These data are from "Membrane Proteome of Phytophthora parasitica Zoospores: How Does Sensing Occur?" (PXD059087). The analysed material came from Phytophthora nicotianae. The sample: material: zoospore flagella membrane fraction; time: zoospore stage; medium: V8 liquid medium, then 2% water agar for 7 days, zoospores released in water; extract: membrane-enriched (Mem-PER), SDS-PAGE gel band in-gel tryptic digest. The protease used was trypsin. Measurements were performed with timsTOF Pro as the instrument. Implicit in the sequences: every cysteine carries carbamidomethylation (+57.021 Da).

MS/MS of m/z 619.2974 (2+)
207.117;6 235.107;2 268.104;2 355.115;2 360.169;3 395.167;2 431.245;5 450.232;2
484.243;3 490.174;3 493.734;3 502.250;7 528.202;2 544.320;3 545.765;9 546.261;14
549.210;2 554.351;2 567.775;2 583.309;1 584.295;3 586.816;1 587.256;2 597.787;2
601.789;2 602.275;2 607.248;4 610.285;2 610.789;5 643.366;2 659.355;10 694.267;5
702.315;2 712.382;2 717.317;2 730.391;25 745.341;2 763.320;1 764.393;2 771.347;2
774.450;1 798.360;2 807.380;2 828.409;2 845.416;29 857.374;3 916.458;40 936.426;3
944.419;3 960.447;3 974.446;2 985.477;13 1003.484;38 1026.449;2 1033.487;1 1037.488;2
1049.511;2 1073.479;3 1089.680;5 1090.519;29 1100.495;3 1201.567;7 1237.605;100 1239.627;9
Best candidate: FSSADADLFHK - firm
Mods: none | Calculated monoisotopic mass: 1236.5775 Da | Precursor mass error: +2.2 ppm | Intensity explained: 50% | Backbone bonds with an ion: 8 of 10 | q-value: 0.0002 | Neutral mass: 1236.580 Da
Peak identities: y3 431.245 | y4 544.320 | y5 659.355 | y6 730.391 | y7 845.416 | y8 916.458 | y9 1003.484 | y9^2 502.250 | y10 1090.519 | y10^2 545.765 | b2 235.107 | b7 694.267 | y6-18 712.382 | y9-18 985.477 | y9-17^2 493.734 | b9-18 936.426 | b10-18 1073.479 | p-18^2 610.285 | p-17^2 610.789